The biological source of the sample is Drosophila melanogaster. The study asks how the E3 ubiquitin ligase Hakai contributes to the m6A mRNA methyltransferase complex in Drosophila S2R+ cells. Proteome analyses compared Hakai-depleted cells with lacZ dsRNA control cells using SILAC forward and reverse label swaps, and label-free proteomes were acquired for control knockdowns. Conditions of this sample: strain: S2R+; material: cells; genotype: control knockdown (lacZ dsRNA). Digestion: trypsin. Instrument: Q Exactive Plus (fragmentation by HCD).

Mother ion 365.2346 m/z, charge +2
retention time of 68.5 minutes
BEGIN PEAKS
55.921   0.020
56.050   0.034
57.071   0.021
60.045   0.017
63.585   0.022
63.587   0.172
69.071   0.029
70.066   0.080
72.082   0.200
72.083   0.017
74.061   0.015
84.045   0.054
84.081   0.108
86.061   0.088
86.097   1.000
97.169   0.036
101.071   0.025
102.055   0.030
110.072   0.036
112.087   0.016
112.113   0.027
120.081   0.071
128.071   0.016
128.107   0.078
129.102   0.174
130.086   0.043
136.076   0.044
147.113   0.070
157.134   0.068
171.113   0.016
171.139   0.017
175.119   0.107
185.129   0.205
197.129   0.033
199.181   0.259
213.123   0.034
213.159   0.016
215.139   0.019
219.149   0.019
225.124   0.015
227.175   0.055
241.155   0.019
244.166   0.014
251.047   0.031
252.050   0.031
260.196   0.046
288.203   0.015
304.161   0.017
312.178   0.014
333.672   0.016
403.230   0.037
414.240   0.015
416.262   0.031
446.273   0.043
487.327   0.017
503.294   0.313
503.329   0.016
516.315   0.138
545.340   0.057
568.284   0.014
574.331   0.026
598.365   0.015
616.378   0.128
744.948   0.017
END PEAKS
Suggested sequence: LAVSALR
Match probability: 55%
Alternatives: ILASGLR - 30%; IAVSAIR - 5%
Marked peaks (top candidate): 60.045 [immonium S], 72.082 [immonium V], 86.097 [immonium L/I], 112.087 [immonium R-NH3], 157.134 [a2+], 171.113 [int AV], 175.119 [y1+], 185.129 [b2+], 288.203 [y2+], 446.273 [y4+], 545.340 [y5+], 598.365 [y6-H2O+], 616.378 [y6+]